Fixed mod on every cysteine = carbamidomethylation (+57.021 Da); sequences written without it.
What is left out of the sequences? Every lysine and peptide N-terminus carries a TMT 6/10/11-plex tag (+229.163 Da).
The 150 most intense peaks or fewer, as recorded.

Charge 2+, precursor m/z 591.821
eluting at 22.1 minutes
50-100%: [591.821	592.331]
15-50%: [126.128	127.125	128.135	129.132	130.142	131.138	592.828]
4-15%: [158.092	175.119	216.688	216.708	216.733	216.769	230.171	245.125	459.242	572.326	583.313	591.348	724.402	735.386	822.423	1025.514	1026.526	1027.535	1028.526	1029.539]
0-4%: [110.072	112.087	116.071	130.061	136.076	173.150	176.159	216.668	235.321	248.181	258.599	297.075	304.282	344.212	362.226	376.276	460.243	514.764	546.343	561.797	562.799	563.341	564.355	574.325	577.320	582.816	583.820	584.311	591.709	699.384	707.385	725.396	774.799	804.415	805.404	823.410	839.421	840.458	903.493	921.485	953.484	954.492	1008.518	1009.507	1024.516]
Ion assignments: 591.821: prec++, 130.142: reporter ion, 129.132: reporter ion, 128.135: reporter ion, 131.138: reporter ion, 127.125: reporter ion, 126.128: reporter ion, 175.119: y1, 230.171: cleaved tag, 459.242: b2, 724.402: y6, 822.423: b5, 245.125: y2-NH3, 572.326: b3, 735.386: b4, 158.092: y1-NH3, 583.313: prec-NH3++, 804.415: b5-H2O, 921.485: b6, 344.212: b1, 1008.518: b7, 112.087: R-NH3 immonium, 582.816: prec-H2O++, 460.243: b2 isotope, 136.076: Y immonium, 805.404: b5-NH3, 903.493: b6-H2O, 839.421: y7, 707.385: y6-NH3
Candidate: NDIYSVSR
Match confidence: 0.99
Other candidates: n/a
Share of listed intensity explained: 53%
Backbone bonds with an ion: 7 of 7
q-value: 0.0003
Source protein: ATP-dependent RNA helicase SUPV3L1, mitochondrial (Supv3l1, Q5EBA1)
Position in protein: 376-383
Order not fixed by the main ion series: none

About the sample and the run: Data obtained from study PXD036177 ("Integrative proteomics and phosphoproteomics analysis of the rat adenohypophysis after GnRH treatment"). Derived from Rattus norvegicus. Sample details: material: adenohypophysis; multiplexed conditions: negative control and GnRH (gonadorelin) treated. Peptides were produced with trypsin as the protease. The instrument in this experiment was Q Exactive HF; ions were fragmented by HCD.